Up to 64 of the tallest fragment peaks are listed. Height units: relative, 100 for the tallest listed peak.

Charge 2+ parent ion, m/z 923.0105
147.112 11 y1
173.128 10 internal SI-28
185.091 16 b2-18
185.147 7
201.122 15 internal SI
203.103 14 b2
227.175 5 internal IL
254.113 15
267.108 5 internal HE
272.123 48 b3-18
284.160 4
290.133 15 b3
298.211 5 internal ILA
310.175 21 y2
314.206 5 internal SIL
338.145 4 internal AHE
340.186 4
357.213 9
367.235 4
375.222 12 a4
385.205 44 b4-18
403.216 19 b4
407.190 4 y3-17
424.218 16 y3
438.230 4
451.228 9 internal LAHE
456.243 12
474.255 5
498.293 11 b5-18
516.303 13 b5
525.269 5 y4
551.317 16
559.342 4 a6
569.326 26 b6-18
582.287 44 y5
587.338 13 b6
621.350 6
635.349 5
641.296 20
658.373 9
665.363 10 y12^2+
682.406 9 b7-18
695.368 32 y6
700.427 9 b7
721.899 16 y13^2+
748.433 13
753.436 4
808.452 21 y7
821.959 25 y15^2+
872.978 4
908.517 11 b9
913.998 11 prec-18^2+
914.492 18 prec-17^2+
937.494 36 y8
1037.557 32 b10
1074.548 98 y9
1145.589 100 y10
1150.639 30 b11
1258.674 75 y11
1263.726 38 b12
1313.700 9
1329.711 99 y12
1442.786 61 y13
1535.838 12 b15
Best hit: TTSILALAHELLGTNYK
Confidence: near certain, 99%
PTMs: none
From protein: Replication factor C subunit 2 (RFC2, Q9CAM7)
Residues: 62-78
Species: Arabidopsis thaliana
Neutral mass: 1844.006 Da
Residues the ladder does not order: none

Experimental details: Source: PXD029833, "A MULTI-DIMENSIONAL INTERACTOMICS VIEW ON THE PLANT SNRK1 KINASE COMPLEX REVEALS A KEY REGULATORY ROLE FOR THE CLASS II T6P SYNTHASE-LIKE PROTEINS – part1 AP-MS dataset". The biological material was derived from Arabidopsis thaliana. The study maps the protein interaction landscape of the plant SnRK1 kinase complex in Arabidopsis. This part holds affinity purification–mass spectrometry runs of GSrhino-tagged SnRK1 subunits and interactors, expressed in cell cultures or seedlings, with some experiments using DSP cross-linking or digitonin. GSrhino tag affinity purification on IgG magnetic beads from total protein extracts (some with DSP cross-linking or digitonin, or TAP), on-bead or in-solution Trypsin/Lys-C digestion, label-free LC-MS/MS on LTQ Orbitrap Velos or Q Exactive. Digest: trypsin.